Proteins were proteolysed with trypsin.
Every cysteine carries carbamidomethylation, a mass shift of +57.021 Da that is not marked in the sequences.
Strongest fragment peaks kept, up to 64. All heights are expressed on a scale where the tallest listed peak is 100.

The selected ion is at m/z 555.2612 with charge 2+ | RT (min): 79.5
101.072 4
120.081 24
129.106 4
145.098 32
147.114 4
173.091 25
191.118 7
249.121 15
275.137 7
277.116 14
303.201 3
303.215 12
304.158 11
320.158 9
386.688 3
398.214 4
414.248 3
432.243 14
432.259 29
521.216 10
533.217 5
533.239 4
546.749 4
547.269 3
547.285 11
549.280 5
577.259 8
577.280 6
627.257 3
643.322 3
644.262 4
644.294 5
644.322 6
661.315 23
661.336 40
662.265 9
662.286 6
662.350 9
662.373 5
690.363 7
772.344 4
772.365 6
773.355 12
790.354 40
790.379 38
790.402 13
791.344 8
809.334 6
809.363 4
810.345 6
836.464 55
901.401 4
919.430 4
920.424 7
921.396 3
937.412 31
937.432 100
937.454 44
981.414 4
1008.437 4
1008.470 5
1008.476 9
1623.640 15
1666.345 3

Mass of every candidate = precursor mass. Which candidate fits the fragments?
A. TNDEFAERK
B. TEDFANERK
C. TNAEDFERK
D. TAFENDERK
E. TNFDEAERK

Answer D: TAFENDERK. b and y ions matched: 4 for A, 4 for B, 4 for C, 10 for D and 4 for E.

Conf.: very strong, 99%
Labelled peaks: 120.081 immonium F; 145.098 a2; 147.114 y1; 173.091 b2; 303.215 y2; 320.158 b3; 386.688 y6-H2O^2+; 414.248 y3-H2O; 432.259 y3; 546.749 precursor-NH3^2+; 547.285 y4; 643.322 y5-H2O; 644.294 y5-NH3; 661.336 y5; 772.365 y6-H2O; 773.355 y6-NH3; 790.379 y6; 919.430 y7-H2O; 920.424 y7-NH3; 937.432 y7; 1008.476 y8